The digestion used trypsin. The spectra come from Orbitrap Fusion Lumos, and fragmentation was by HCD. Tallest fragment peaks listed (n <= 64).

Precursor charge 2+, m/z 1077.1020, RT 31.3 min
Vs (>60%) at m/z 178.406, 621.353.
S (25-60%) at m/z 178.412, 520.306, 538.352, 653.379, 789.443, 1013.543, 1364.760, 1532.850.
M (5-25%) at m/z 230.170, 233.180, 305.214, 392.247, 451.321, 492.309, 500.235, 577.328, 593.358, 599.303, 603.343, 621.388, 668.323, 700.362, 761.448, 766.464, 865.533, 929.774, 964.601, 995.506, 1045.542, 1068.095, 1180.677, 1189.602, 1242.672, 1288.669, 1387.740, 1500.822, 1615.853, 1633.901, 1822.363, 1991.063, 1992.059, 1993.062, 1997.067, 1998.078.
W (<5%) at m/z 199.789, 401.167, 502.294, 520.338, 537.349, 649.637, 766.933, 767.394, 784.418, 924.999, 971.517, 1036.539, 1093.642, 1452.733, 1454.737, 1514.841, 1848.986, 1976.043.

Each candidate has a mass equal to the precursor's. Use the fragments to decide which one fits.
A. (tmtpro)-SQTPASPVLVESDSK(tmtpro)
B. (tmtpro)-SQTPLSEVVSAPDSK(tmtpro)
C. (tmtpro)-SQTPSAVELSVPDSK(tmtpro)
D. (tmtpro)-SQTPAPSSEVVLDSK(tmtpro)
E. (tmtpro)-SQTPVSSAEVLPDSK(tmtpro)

Best fit: D
For the b and y ions, the match counts are 14 for A, 11 for B, 11 for C, 21 for D and 11 for E.

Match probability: 99%
What each peak is:
* 305.21 = whole tag
* 392.25 = b1
* 401.17 = internal-PSSE
* 451.32 = y1
* 492.31 = a2
* 500.24 = internal-PSSEV
* 502.29 = b2-H2O
* 520.31 = b2
* 520.34 = y2-H2O
* 538.35 = y2
* 593.36 = a3
* 599.30 = internal-PSSEVV
* 603.34 = b3-H2O
* 621.35 = b3
* 653.38 = y3
* 761.45 = a5
* 766.46 = y4
* 766.93 = y12(2+)
* 789.44 = b5
* 865.53 = y5
* 964.60 = y6
* 1068.10 = p-H2O(2+)
* 1093.64 = y7
* 1180.68 = y8
* 1189.60 = b9
* 1288.67 = b10
* 1364.76 = y10
* 1387.74 = b11
* 1500.82 = b12
* 1514.84 = y12-H2O
* 1532.85 = y12
* 1615.85 = b13
* 1633.90 = y13